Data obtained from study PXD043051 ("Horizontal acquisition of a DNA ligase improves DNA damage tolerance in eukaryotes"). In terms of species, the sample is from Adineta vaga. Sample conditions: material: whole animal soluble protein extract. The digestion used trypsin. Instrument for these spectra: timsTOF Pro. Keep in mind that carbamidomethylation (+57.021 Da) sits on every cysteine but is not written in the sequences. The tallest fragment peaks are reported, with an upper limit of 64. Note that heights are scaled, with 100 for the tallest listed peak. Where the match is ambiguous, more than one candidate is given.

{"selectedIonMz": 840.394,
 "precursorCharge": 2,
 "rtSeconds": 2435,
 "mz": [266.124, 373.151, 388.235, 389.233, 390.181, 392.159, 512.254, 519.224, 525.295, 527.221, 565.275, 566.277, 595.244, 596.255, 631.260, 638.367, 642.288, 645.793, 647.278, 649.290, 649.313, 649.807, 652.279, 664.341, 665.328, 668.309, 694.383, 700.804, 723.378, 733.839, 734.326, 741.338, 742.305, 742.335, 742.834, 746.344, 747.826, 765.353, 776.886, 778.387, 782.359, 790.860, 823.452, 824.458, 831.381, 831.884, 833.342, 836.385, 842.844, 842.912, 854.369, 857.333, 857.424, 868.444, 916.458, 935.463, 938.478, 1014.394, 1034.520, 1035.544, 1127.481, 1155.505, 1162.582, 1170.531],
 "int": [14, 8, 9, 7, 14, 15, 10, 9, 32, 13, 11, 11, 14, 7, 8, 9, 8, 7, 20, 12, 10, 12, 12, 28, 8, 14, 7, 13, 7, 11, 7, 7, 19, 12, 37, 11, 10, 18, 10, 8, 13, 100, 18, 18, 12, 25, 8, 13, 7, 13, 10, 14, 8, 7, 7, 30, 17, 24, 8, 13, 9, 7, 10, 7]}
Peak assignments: 388.24 [y3] | 525.30 [y4] | 638.37 [y5] | 823.45 [y7] | 938.48 [y8] | 649.29 [y11^2] | 742.34 [y12^2] | 790.86 [y13^2] | 512.25 [b4] | 742.31 [b6] | 857.33 [b7] | 1155.51 [b10] | 782.36 [y13-17^2] | 831.38 [parent-18^2] | 831.88 [parent-17^2] | 824.46 [y7 isotope]
Match: VPWEDDN(deam)GQIHVNR (99%)
Modified residues: deamidation on N7; Theoretical neutral mass: 1678.7699 Da; Cleavages seen: 9 of 13; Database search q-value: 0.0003